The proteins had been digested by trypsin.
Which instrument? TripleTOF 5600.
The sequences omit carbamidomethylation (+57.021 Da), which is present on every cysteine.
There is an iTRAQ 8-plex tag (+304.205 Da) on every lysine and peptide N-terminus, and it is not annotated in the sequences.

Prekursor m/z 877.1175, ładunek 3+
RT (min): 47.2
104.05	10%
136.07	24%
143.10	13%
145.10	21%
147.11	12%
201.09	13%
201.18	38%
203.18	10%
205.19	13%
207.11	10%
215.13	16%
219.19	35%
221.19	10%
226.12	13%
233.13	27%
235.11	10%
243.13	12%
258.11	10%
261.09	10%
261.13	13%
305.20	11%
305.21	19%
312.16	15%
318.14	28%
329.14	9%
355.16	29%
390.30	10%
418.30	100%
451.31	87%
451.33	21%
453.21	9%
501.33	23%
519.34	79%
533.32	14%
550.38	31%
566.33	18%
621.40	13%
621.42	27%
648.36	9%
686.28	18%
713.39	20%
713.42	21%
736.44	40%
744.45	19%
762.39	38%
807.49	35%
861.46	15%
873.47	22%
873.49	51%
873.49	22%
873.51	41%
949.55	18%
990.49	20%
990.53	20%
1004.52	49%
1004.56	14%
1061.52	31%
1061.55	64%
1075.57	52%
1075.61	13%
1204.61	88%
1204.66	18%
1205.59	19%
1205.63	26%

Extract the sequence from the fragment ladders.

Precursor m/z 877.1175 at 3+ works out to 2628.331 Da neutral mass.

y series, C-terminal end first, starting from the mass of water plus a proton (19.018):
y1 451.31: +432.29 = K(+304.21)
y2 550.38: +99.07 = V
y3 621.42: +71.04 = A
y4 736.44: +115.02 = D
y5 807.49: +71.05 = A
y7 949.55: +142.06 = a gap consistent with A + A
From the last y ion to the whole peptide (MH+): 1679.79 = an open gap

b ladder, read from the N-terminal end, beginning with a proton (1.007):
b1 418.30: +417.29 = L/I with the terminal +304.21
b2 519.34: +101.04 = T
b4 744.45: +225.11 = a gap that may be P + Q (this step gives no order)
b5 873.49: +129.04 = E
b6 1004.52: +131.03 = M
b7 1075.57: +71.05 = A
b8 1204.61: +129.04 = E

The complement of y 949.55 lies 476.19 from b 1204.61: an open gap

The steps fix LT[gap 225.11]EMAE[gap 476.19][gap 142.06]ADAVK, where a mass stands for residues that they leave open. L stands for leucine or isoleucine, which have the same mass.

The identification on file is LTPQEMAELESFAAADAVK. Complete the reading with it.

The gap of 225.11 is PQ, calculated 225.111.
The gap of 476.19 is LESF, calculated 476.227.
The gap of 142.06 is AA, calculated 142.074.
Total: 2628.393 Da calculated, 2628.331 Da from the precursor.

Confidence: almost certain, 99%
Explained peaks:
y1: 451.31
y2: 550.38
y3: 621.42
y4: 736.44
y5: 807.49
y7: 949.55
y11++: 713.39
b1: 418.30
b2: 519.34
b4: 744.45
b5: 873.49
b6: 1004.52
b7: 1075.57
b8: 1204.61
b2-H2O: 501.33
a1: 390.30
int AE: 201.09
int SF-CO: 207.11
int EL-CO: 215.13
int PQ: 226.12
int SF: 235.11
int EL: 243.13
int QE: 258.11
int EM: 261.09
int AAAD: 329.14
int PQE: 355.16
int PQEMAE: 686.28
M immonium: 104.05
cleaved tag: 305.21
b8 iso1: 1205.63